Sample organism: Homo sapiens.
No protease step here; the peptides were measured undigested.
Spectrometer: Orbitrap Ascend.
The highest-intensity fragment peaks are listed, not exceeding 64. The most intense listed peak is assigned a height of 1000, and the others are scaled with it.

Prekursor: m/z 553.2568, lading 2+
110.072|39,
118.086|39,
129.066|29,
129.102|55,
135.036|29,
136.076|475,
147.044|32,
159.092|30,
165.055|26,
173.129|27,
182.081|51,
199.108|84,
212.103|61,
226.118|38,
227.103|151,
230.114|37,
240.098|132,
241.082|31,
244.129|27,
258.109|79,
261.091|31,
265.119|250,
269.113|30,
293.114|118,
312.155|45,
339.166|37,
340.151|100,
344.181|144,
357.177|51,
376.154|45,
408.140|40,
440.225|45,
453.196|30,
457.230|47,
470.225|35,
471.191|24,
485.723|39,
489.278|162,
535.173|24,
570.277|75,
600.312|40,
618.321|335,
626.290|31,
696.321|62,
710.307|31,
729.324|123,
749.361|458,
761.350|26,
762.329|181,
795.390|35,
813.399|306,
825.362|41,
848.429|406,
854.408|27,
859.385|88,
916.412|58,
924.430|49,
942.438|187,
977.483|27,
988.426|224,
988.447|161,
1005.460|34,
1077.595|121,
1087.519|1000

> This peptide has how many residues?
Peptide length = 9 residues.

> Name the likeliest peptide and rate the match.
* YEDKPEPEV, very high

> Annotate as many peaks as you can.
y1 +V 118.086, y3 +PE 344.181, y5 +PE 570.277, y7 +DK 813.399, y8 +E 942.438, b2 +YE 293.114, b3 +D 408.140, b6 +KPE 762.329, b7 +P 859.385, b8 +E 988.426, y7-H2O 795.390, y8-H2O 924.430, a2 265.119, internal-PEPE 453.196, internal-EDKP 470.225, immonium Y 136.076
Probably mixed in: QEVMETNRV (2+, m/z 553.27): b2 258.109, b3 357.177, y4 489.278, y5 618.321, y6 749.361, y7 848.429, b8 988.447